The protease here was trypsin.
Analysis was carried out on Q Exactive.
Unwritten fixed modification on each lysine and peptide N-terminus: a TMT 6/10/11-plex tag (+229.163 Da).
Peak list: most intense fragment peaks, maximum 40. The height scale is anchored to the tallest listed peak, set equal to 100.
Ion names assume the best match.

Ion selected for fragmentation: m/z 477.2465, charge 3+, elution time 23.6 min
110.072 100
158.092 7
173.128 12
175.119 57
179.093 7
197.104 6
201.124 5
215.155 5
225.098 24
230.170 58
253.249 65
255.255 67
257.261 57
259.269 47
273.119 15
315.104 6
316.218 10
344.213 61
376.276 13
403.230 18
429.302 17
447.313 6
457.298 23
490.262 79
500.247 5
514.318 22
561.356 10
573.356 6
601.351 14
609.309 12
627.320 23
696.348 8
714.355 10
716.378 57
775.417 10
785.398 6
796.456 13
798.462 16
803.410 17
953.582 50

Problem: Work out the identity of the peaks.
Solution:
- y1 +R, 175.119
- y3 +LD, 403.230
- y4 +S, 490.262
- y5 +H, 627.320
- y6 +S, 714.355
- b1 +N, 344.213
- b2 +I, 457.298
- b3 +G, 514.318
- b4 +S, 601.351
- b5 +D, 716.378
- b6 +S, 803.410
- y1-NH3, 158.092
- y2-NH3, 273.119
- y5-H2O, 609.309
- y6-H2O, 696.348
- b6-H2O, 785.398
- a1, 316.218
- a2, 429.302
- a4, 573.356
- a6, 775.417
- internal-SL-CO, 173.128
- internal-SH-CO, 197.104
- internal-SL, 201.124
- internal-SH, 225.098
- imm H, 110.072
- whole tag, 230.170

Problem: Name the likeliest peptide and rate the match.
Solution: NIGSDSHSLDR
Chance of being right: 0.99

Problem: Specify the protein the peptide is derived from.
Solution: Seed biotin-containing protein SBP65 (SBP65, Q41060, Pisum sativum), residues 527 to 537 (shared; other genes: 1).